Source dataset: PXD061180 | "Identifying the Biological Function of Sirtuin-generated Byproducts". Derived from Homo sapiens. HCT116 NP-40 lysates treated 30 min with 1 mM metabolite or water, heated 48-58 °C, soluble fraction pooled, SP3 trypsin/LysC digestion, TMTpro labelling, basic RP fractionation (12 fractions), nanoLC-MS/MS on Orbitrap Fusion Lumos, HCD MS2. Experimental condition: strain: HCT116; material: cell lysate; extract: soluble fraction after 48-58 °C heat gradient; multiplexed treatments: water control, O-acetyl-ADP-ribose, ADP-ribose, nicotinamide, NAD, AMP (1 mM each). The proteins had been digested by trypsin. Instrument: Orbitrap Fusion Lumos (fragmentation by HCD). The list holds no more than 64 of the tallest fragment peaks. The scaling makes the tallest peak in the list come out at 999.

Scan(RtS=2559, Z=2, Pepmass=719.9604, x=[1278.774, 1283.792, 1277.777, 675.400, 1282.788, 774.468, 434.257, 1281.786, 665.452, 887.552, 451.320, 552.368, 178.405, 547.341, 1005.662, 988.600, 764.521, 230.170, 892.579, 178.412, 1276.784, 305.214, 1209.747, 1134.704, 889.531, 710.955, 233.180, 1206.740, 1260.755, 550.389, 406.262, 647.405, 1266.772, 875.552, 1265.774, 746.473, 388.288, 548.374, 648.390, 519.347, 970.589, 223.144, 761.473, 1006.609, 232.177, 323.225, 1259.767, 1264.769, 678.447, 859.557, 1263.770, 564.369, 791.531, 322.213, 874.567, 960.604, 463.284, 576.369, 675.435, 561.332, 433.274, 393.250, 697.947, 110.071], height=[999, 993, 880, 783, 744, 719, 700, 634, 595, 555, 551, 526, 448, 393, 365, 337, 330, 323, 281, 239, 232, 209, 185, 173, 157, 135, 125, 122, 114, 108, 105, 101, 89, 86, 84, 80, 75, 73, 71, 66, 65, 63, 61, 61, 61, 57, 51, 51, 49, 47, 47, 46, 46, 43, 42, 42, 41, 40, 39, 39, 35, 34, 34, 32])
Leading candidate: [+304.2071]-ELQVLTK[+304.2071]
Conf.: 99%
PTMs: a TMTpro tag on the N-terminus and a TMTpro tag on K7 | Monoisotopic mass: 1437.9052 Da | Error: +0.7 ppm | Intensity explained: 48% | Source protein: Xaa-Arg dipeptidase (PM20D2, Q8IYS1) | Location: 282-288 | Order not fixed by the main ion series: none
Fragment assignments:
451.32	y1
552.37	y2
665.45	y3
764.52	y4
892.58	y5
1005.66	y6
434.26	b1
547.34	b2
675.40	b3
774.47	b4
887.55	b5
988.60	b6
874.57	y5-H2O
875.55	y5-NH3
970.59	b6-H2O
406.26	a1
519.35	a2
647.41	a3
746.47	a4
859.56	a5
960.60	a6
710.96	prec-H2O++
305.21	tag ion